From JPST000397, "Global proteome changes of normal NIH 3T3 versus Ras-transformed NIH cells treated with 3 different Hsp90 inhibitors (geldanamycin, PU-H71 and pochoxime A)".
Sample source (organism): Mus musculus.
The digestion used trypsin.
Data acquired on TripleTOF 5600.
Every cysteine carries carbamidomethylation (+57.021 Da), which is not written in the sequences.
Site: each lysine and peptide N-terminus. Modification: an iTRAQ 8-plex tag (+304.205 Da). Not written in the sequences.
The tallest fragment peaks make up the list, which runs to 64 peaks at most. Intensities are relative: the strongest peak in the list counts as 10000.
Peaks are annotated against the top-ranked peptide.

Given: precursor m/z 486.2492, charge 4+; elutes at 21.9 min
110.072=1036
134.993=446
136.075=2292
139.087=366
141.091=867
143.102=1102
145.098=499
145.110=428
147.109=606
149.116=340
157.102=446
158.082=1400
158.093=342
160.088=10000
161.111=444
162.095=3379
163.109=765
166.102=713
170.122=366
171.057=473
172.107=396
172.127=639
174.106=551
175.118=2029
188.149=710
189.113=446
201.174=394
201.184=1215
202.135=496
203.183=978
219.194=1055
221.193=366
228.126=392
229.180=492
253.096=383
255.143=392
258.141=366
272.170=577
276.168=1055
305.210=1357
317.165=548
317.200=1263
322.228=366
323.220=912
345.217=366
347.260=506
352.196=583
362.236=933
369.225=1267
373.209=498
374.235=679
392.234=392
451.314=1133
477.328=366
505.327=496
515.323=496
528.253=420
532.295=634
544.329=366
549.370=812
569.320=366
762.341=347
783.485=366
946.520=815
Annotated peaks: {"y1": 175.12, "y2": 272.17, "y3": 369.23, "y4": 532.30, "y6": 762.34, "b6": 946.52, "y1-NH3": 158.09, "y2-NH3": 255.14, "y3-NH3": 352.20, "b2-NH3": 515.32, "immonium Y": 136.08, "whole tag": 305.21}
Best candidate: ARPTTDSFDDYPPR
Estimated probability: 0.90
Monoisotopic mass: 1940.9535 Da
Precursor mass error: +7.3 ppm
Explained intensity: 20%
Bond coverage: 6 of 13
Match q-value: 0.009
Protein: Eukaryotic translation initiation factor 4B (Eif4b, Q8BGD9)
Taxon: Mus musculus
Stretches of unproven order: A1-D6, S7-F8